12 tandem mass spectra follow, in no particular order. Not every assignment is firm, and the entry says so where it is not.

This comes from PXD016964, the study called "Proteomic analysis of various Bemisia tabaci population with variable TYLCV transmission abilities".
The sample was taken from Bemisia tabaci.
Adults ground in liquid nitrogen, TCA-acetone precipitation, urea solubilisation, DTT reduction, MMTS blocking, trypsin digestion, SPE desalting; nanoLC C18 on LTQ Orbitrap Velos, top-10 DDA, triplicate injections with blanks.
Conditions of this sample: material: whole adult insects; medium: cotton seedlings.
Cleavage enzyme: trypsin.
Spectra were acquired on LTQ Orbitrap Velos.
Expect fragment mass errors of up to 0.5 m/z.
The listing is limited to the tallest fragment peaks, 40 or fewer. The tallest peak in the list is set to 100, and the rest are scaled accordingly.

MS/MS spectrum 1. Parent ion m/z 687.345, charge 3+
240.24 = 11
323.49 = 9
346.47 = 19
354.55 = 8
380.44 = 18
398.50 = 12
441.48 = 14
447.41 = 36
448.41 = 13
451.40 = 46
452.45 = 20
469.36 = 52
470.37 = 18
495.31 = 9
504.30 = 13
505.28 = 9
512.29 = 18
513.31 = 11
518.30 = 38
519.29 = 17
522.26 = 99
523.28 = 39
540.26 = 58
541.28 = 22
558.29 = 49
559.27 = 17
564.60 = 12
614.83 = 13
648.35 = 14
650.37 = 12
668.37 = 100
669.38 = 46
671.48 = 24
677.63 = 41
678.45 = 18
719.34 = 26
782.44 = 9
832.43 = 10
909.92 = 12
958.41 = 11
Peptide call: LQAQKSDLESQLADTQER
Match confidence: more likely than not, 75%
Observed mass: 2059.013 Da
Fragment matches:
648.35	y5+
719.34	y6+
832.43	y7+
909.92	y16++
441.48	b4+
614.83	b11++
671.48	b12++

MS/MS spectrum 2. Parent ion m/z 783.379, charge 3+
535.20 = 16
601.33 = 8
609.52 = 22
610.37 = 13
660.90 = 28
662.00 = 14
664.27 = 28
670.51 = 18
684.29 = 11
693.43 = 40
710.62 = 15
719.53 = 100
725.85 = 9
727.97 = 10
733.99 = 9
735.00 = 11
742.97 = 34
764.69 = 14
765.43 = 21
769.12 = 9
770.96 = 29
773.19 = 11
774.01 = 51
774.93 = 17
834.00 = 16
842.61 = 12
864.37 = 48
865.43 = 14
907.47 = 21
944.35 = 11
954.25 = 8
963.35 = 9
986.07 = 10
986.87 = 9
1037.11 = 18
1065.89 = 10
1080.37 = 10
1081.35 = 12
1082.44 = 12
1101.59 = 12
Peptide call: LAQTANVDKEDEAVSIEMQEK
Match confidence: highly likely, 90%
Explained intensity: 34%; Bond coverage: 6 of 20; Source protein: DNA sliding clamp PCNA (BEMITA_LOCUS6094, A0A9P0A718); Observed mass: 2347.115 Da
Fragment matches:
535.20	y4+
664.27	y5+
864.37	y7+
963.35	y8+
693.43	b13++
742.97	b14++
907.47	b17++
1037.11	b19++
1101.59	b20++
733.99	b14-H2O++
834.00	b16-H2O++
865.43	y7+ iso1

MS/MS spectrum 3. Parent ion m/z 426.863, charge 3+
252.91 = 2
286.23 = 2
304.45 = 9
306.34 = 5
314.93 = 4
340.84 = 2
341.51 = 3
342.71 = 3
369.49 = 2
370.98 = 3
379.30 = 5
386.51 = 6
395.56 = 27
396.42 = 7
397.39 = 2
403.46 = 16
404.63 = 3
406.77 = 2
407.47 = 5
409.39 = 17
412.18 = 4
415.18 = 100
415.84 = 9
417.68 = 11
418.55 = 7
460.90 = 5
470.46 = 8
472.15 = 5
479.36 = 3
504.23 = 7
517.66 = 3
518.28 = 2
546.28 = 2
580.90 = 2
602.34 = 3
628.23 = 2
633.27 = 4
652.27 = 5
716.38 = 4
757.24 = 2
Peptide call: EDNMRETVER
Match confidence: almost certain, 98%
Explained intensity: 23%; Bond coverage: 6 of 9; Source protein: ATP synthase F(0) complex subunit e, mitochondrial (BEMITA_LOCUS2556, A0A9P0A2S6); Observed mass: 1277.567 Da
Fragment matches:
304.45	y2+
403.46	y3+
504.23	y4+
633.27	y5+
395.56	y6++
460.90	y7++
404.63	y3+ iso1

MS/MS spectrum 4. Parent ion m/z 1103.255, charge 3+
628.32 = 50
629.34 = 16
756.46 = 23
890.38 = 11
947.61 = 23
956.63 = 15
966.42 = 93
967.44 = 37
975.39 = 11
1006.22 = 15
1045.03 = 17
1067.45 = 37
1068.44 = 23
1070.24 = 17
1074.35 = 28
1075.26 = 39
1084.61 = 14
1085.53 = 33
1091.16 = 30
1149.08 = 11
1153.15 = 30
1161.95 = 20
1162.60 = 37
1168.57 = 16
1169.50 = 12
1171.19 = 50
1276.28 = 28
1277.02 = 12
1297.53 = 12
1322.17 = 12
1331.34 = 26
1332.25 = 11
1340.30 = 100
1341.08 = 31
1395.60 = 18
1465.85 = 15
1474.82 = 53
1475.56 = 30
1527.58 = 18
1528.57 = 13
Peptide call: no reliable match
Observed mass: 3306.743 Da

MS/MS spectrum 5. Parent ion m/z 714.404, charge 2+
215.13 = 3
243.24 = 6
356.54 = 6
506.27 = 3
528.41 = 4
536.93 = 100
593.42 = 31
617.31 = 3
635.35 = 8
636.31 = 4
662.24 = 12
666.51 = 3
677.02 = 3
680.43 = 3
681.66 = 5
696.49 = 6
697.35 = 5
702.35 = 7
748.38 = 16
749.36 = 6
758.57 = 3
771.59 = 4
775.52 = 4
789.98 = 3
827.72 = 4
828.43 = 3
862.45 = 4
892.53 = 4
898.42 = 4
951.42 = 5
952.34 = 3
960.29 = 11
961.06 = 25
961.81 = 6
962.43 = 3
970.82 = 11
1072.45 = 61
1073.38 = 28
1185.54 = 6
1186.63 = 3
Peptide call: EIIPNILESMIR
Match confidence: highly likely, 85%
Explained intensity: 69%; Bond coverage: 5 of 11; Source protein: Mitochondrial import inner membrane translocase subunit TIM44 (BEMITA_LOCUS12221, A0A9P0F9J2); Observed mass: 1426.793 Da
Fragment matches:
506.27	y4+
635.35	y5+
748.38	y6+
1072.45	y9+
536.93	y9++
1185.54	y10+
593.42	y10++
243.24	b2+
680.43	b6+
617.31	y5-H2O+
662.24	b6-H2O+
775.52	b7-H2O+
215.13	a2+
636.31	y5+ iso1
749.36	y6+ iso1
1073.38	y9+ iso1
1186.63	y10+ iso1

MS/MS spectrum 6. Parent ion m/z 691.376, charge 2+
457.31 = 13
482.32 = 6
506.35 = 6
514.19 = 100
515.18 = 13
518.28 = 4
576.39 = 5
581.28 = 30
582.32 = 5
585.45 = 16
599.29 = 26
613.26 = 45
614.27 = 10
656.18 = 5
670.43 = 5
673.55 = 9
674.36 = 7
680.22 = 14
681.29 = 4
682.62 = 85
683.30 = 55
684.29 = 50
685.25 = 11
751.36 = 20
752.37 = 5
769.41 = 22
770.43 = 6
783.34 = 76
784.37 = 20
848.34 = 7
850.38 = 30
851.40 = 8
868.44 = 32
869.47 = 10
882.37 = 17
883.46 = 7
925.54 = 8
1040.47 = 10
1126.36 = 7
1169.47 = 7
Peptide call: unidentified
Observed mass: 1380.737 Da

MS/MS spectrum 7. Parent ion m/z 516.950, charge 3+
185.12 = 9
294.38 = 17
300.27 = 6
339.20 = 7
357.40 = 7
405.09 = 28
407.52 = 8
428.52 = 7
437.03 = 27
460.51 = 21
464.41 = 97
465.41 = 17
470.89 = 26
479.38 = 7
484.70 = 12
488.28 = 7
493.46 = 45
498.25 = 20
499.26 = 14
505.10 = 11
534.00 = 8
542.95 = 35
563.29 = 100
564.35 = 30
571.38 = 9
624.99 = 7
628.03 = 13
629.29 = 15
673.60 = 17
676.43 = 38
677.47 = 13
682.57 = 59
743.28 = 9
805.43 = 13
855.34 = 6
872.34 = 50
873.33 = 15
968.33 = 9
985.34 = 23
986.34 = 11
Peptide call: unknown
Observed mass: 1547.828 Da

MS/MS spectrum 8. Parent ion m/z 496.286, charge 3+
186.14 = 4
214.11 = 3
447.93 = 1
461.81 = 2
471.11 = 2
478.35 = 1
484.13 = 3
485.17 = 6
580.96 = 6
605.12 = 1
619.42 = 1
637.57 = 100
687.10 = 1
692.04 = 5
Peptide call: NVLESIIASLDKGK
Match confidence: about even, 60%
Observed mass: 1485.836 Da
Fragment matches:
580.96	y11++
637.57	y12++
214.11	b2+

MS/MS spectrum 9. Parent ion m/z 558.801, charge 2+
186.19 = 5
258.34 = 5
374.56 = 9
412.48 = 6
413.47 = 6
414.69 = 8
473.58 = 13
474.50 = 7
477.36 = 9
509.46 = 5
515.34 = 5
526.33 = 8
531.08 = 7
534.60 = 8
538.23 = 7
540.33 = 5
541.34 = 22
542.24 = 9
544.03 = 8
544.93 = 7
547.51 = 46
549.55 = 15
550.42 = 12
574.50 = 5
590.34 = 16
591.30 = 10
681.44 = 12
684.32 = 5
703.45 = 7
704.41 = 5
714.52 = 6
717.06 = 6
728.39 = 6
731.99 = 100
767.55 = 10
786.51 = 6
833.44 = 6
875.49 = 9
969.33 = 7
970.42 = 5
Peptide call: none found
Observed mass: 1115.587 Da

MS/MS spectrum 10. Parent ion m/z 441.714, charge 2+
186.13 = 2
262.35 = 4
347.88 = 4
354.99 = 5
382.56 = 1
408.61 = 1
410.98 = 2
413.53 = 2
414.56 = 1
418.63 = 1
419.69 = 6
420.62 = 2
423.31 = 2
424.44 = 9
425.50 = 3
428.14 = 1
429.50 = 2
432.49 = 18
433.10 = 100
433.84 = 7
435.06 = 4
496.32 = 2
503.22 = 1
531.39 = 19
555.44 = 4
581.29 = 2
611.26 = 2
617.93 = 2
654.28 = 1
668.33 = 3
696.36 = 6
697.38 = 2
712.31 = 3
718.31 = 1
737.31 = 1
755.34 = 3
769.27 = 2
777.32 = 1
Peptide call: LGTGYEDK
Match confidence: more likely than not, 65%
Observed mass: 881.413 Da
Fragment matches:
262.35	y2+
712.31	y6+
769.27	y7+
433.10	precursor-H2O++

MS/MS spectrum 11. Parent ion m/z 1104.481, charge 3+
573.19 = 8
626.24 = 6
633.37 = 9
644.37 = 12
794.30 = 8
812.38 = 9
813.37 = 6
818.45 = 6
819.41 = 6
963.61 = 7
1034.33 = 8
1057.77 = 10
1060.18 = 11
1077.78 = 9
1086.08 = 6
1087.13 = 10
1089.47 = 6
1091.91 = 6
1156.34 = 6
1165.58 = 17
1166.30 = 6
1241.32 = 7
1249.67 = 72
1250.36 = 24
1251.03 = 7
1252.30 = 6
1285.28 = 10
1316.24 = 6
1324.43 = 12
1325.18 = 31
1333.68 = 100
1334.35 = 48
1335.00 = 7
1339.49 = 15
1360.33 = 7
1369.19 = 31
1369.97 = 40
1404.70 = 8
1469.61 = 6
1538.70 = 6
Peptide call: no confident match
Observed mass: 3310.421 Da

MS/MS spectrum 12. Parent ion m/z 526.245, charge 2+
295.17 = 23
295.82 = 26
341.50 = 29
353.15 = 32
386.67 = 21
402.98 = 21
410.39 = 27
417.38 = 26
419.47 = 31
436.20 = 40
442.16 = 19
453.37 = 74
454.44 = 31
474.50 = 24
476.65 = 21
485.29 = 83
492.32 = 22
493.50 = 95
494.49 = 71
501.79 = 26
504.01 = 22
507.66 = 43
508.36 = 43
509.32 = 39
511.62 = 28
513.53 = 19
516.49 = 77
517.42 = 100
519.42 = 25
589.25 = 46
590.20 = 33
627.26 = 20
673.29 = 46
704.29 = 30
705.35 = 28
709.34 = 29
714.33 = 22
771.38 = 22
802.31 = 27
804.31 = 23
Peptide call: no peptide assigned
Observed mass: 1050.475 Da